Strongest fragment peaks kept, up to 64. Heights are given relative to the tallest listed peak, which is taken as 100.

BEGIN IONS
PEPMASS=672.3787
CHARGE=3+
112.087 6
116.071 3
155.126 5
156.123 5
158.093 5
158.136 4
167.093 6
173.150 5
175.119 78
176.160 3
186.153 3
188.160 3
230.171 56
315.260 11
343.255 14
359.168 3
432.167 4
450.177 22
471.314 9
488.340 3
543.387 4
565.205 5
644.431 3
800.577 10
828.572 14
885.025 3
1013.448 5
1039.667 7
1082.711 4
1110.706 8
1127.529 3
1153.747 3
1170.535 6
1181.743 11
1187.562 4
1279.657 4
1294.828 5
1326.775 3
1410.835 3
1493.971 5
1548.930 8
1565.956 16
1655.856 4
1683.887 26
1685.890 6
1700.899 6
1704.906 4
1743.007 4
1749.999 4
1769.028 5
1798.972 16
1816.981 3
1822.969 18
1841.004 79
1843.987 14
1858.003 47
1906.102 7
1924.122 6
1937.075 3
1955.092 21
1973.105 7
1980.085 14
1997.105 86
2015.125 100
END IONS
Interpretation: (+229.16)-LQK(+229.16)PNAAIRDC(+57.02)DR
Confidence: secure, 99%
Molecular formula: C79[13C]8H149N25[15N]2O25S
Theoretical neutral mass: 2014.1148 Da
Error: -0.2 ppm
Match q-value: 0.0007
Order not fixed by the main ion series: P4-N5, C11-D12
Peaks accounted for:
- 112.09: immonium R-NH3
- 158.09: y1-NH3
- 175.12: y1
- 230.17: cleaved tag
- 315.26: a1
- 343.26: b1
- 432.17: y3-H2O
- 450.18: y3
- 471.31: b2
- 565.21: y4
- 800.58: a3
- 828.57: b3
- 1039.67: b5
- 1082.71: a6
- 1110.71: b6
- 1153.75: a7
- 1170.54: y10-NH3
- 1181.74: b7
- 1187.56: y10
- 1294.83: b8
- 1548.93: b10-NH3
- 1565.96: b10
- 1655.86: y12-NH3
- 1841.00: b12
- 2015.13: precursor

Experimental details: Species: Homo sapiens. Sample conditions: strain: iPSC line with NKX2-1 GFP and SFTPC tdTomato reporters; material: iPSC-derived alveolar epithelial type 2 cells; genotype: doxycycline-inducible KRAS G12D in AAVS1; extract: whole proteome; tmt mix: doxycycline vs vehicle. The sample was digested using trypsin. What were the spectra measured on? Q Exactive HF-X. Charge deconvolution was applied to those fragments whose charge was readable.